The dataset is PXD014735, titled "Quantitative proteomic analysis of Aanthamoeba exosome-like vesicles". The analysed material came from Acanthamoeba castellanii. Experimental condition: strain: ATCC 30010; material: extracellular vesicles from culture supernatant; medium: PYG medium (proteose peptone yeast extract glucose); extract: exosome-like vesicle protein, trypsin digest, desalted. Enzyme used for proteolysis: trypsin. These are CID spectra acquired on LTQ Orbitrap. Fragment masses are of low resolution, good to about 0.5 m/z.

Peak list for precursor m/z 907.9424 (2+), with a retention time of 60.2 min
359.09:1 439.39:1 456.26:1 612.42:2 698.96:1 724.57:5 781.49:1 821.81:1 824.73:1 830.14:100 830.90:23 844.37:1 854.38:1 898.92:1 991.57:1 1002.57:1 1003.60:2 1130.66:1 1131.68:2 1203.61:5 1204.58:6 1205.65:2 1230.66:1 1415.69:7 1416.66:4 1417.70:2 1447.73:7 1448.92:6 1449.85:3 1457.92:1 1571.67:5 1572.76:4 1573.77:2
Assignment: GVPNPFPDFGWEIDPK (confidence 99%)
Monoisotopic mass: 1813.8675 Da; Precursor error: +1.5 ppm; Cleavages seen: 4 of 15; Protein's organism: Acanthamoeba castellanii; Cleavage: one end was not made by the enzyme; Stretches of unproven order: G1-V2, P3-N4, P5-F6, P7-D14, P15-K16
Marked peaks: y10+ at 1203.61, y12+ at 1447.73, y12++ at 724.57, y14++ at 830.14, b14+ at 1571.67, y12+ isotope at 1448.92, b14+ isotope at 1572.76